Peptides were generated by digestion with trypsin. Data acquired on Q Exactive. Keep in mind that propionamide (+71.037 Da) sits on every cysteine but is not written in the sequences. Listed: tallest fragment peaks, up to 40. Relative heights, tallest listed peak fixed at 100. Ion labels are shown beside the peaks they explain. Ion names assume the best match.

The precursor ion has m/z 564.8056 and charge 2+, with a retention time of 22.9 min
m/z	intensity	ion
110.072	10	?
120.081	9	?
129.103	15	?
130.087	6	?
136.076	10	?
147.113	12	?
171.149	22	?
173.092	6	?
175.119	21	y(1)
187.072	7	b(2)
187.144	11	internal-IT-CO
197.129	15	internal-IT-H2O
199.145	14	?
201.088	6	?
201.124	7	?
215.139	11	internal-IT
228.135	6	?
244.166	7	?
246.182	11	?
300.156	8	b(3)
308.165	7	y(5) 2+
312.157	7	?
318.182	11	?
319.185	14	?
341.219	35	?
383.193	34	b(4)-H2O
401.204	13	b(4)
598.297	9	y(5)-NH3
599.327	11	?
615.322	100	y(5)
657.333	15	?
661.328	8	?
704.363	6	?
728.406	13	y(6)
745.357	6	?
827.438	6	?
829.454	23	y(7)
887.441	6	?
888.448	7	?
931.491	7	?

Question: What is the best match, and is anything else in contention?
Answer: ADITIPQSQR
Confidence: confident, 99%
Lower-ranked matches: nothing close

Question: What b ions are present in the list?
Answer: b2, b3 and b4.

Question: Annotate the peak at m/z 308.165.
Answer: m/z 308.165: y(5) 2+, the last 5 residues (PQSQR), charge 2+.

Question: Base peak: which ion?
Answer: The identity of the m/z 615.322 peak is y(5): the last 5 residues (PQSQR), charge 1+.